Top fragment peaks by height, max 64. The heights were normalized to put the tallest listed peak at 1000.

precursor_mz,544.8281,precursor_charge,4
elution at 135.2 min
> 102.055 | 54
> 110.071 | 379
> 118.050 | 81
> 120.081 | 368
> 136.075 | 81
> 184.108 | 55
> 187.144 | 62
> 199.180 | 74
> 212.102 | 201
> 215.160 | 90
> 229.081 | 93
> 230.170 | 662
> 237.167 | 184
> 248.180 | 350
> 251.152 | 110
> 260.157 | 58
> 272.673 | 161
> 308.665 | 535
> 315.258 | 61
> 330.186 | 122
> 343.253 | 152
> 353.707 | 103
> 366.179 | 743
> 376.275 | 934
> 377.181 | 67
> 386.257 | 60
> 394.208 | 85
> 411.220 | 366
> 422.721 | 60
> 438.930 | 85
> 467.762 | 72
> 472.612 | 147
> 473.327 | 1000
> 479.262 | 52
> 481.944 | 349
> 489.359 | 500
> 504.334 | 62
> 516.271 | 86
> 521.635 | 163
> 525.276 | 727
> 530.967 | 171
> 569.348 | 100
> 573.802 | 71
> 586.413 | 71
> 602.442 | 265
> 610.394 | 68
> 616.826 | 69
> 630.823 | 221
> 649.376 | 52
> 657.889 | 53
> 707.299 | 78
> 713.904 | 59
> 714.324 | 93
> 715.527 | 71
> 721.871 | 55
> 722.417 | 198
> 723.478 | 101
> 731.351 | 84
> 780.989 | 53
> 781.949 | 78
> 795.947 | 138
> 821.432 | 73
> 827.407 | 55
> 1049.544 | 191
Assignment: (tmt)-RDDDIIK(tmt)EFLPK(tmt)
Estimated probability: 99%
Error: -1.8 ppm; Matched intensity: 52%; Protein: Lipid droplet-associated hydrolase (Ldah, Q8BVA5); Protein positions: 252-263; Organism: Mus musculus; Residues whose order the peaks leave open: R1-D2
Marked peaks: immonium E = 102.055 | immonium F = 120.081 | cleaved tag = 230.170 | y2²⁺ = 237.167 | b2²⁺ = 251.152 | b3²⁺ = 308.665 | b4²⁺ = 366.179 | y1 = 376.275 | b5²⁺ = 422.721 | b7³⁺ = 438.930 | y2 = 473.327 | b6²⁺ = 479.262 | b8³⁺ = 481.944 | b9³⁺ = 530.967 | y3 = 586.413 | y6²⁺ = 610.394 | b7-NH3²⁺ = 649.376 | b7²⁺ = 657.889 | b8-NH3²⁺ = 713.904 | b4-NH3 = 714.324 | b8²⁺ = 722.417 | y8²⁺ = 723.478 | b4 = 731.351 | y9²⁺ = 780.989 | b9²⁺ = 795.947 | b5-NH3 = 827.407
Probably co-isolated: (tmt)-IPEHDLDPNVTIILK(tmt), charge 4, m/z 544.58; its peaks: y2 = 489.359 | b3 = 569.348 | y3 = 602.442 | y4 = 715.527 | b5 = 821.432 | b7 = 1049.544

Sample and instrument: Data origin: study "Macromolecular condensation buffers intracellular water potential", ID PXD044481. In terms of species, the sample is from Mus musculus. Sample details: material: primary lung fibroblasts; tmt channels: control, hypoosmotic, hyperosmotic, low temperature, high temperature (duplicates) mixed in one run. The proteins were cleaved with trypsin. The fragmentation method was HCD, and the measurements were made on Q Exactive.